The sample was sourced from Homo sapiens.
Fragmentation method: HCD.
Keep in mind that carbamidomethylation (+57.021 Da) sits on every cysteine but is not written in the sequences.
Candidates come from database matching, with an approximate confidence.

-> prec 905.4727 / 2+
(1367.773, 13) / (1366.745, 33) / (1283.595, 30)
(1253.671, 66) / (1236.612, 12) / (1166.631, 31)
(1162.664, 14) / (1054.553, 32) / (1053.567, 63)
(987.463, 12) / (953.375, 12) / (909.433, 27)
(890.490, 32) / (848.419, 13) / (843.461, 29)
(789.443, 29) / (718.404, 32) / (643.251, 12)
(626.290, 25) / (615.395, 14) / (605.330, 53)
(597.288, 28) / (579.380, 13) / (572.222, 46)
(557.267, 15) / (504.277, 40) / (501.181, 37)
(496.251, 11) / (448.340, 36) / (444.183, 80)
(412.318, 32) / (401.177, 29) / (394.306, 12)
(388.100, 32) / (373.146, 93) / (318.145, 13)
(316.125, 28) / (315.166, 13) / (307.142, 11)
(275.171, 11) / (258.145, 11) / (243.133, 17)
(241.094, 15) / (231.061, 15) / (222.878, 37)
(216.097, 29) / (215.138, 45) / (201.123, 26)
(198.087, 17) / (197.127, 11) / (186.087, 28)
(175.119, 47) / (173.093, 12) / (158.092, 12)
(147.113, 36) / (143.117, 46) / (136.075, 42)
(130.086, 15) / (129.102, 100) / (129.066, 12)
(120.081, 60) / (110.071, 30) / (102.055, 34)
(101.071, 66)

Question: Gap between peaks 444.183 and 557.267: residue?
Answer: Gap of 113.084 observed, consistent with residue mass 113.084 for leucine or isoleucine (L/I).

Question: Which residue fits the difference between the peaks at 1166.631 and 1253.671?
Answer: Spacing 87.040 -> serine (S), residue mass 87.032.

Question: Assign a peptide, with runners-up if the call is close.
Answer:
- [Carbamyl]-SQGGALSLYTALTTQQK	0.99

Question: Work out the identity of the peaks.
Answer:
- 101.071: imm(Q)
- 129.102: y(1)-H2O
- 130.086: y(1)-NH3
- 136.075: imm(Y)
- 147.113: y(1)
- 186.087: internal GGA
- 241.094: b(2)-H2O
- 258.145: y(2)-NH3
- 275.171: y(2)
- 316.125: b(3)
- 373.146: b(4)
- 444.183: b(5)
- 504.277: y(4)
- 557.267: b(6)
- 605.330: y(5)
- 626.290: b(7)-H2O
- 718.404: y(6)
- 789.443: y(7)
- 890.490: y(8)
- 1053.567: y(9)
- 1166.631: y(10)
- 1253.671: y(11)
- 1366.745: y(12)

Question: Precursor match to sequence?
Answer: Calculation gives m/z 905.4707, hence an error of +2.2 ppm.